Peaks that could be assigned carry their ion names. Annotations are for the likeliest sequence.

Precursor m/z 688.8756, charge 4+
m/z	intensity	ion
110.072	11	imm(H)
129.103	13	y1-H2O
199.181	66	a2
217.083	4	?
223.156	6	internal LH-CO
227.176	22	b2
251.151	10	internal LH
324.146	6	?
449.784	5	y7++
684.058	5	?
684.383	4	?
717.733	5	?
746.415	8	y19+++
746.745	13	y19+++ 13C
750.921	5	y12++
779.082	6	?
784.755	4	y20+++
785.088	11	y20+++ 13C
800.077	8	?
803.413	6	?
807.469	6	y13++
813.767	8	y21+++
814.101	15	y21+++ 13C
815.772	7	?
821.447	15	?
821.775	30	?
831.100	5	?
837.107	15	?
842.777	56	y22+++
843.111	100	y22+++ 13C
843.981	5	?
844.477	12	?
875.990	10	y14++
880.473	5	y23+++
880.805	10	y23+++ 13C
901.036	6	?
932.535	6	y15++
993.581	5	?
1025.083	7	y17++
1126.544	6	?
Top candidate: IISSDSTGQLHLLM(+15.99)VNETRPRLQK (0.90)
Monoisotopic mass: 2751.4701 Da | Cleavages seen: 11 of 23 | Residues whose order the peaks leave open: S6-T7, G8-Q9, L13-E17, T18-K24

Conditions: Taxon: Homo sapiens. Digest: trypsin. Fragmentation: HCD.